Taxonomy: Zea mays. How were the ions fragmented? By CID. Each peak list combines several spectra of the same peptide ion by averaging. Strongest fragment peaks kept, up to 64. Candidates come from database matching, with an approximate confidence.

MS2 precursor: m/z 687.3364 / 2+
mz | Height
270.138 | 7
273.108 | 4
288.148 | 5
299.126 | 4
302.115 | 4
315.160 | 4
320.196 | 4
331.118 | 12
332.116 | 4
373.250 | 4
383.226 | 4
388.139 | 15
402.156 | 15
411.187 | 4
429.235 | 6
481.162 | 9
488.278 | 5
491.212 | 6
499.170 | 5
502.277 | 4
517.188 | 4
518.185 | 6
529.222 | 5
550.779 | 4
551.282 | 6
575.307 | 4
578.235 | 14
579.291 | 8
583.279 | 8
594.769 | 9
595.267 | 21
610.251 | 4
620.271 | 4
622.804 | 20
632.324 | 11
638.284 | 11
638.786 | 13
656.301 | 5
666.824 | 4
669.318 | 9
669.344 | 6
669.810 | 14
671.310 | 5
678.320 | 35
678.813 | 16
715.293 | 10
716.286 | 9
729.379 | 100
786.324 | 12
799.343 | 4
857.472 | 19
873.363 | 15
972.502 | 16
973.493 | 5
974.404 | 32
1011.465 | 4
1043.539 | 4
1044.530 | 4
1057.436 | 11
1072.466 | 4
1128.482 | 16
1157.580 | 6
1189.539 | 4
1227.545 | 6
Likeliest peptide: [Acetyl]-SSGGADKPGSGGGAVK
Confidence: 99%
Mods: acetylation on the N-terminus
Monoisotopic mass: 1372.6583 Da
Share of listed intensity explained: 55%
Cleavages seen: 13 of 15
Order taken from the database: none
Ion assignments:
  488.278 y6
  575.307 y7
  632.324 y8
  729.379 y9
  857.472 y10
  429.235 y10^2+
  972.502 y11
  1043.539 y12
  550.779 y13^2+
  1157.580 y14
  579.291 y14^2+
  622.804 y15^2+
  331.118 b4
  402.156 b5
  517.188 b6
  799.343 b9
  1057.436 b13
  529.222 b13^2+
  1128.482 b14
  1227.545 b15
  499.170 b6-18
  678.320 parent-18^2+
  678.813 parent-17^2+
  299.126 int(PGSG)
  315.160 int(ADK)
  332.116 b4 13C
  551.282 y13^2+ 13C
  973.493 y11 13C
  1044.530 y12 13C